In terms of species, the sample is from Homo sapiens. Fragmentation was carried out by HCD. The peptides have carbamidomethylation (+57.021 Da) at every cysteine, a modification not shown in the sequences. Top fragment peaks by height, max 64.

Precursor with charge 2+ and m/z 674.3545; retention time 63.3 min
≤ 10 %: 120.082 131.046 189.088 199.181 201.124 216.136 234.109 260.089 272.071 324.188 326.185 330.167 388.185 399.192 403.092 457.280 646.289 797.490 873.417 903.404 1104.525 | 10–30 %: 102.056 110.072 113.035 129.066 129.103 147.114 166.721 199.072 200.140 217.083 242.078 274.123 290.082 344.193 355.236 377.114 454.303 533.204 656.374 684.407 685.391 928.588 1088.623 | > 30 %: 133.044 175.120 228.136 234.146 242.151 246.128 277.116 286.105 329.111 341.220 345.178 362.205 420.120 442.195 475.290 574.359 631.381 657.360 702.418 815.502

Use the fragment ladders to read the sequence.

Converting the precursor at m/z 674.3545 (2+) to neutral mass gives 1346.694 Da.

In the y series, reading runs from the C-terminus and begins at water plus a proton (19.018):
y1 147.114: +128.096 = K
y2 234.146: +87.032 = S
y3 362.205: +128.059 = Q
y4 475.290: +113.085 = L/I
y5 574.359: +99.069 = V
y6 702.418: +128.059 = Q
y7 815.502: +113.084 = L/I
y8 928.588: +113.086 = L/I
y9 1088.623: +160.035 = C(+57.02)
Subtract the last y ion from the whole peptide (MH+): 259.08 = residues left unassigned

Reading from the N-terminal end, the b series starts at a proton (1.007):
b1 131.046: +130.039 = S with the terminal +43.01
b2 260.089: +129.043 = E
b3 420.120: +160.031 = C(+57.02)
b4 533.204: +113.084 = L/I
b5 646.289: +113.085 = L/I
b7 873.417: +227.128 = a gap that fits A + R, or L/I + N, or Q + V (order open)

The sequence assigned to this spectrum is [Carbamyl]-SECIIQVLQSK, and its computed mass is 1346.686 Da. The masses do not tell L from I, so that choice is not read from the ladders.

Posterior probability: 99%
Matched peaks:
mz,ion
815.502,y7
475.290,y4
133.044,C(cam) immonium
234.146,y2
574.359,y5
702.418,y6
246.128,internal CI-CO
242.151,internal IQ
341.220,internal IQV
420.120,b3
345.178,y3-NH3
228.136,internal QV
362.205,y3
928.588,y8
685.391,y6-NH3
129.103,y1-H2O
242.078,b2-H2O
344.193,y3-H2O
1088.623,y9
290.082,internal EC
102.056,E immonium
355.236,internal IIQ
147.114,y1
454.303,internal IIQV
684.407,y6-H2O
533.204,b4
274.123,internal CI
200.140,internal QV-CO
272.071,internal EC-H2O
646.289,b5
260.089,b2
131.046,b1
457.280,y4-H2O
797.490,y7-H2O
873.417,b7
216.136,y2-H2O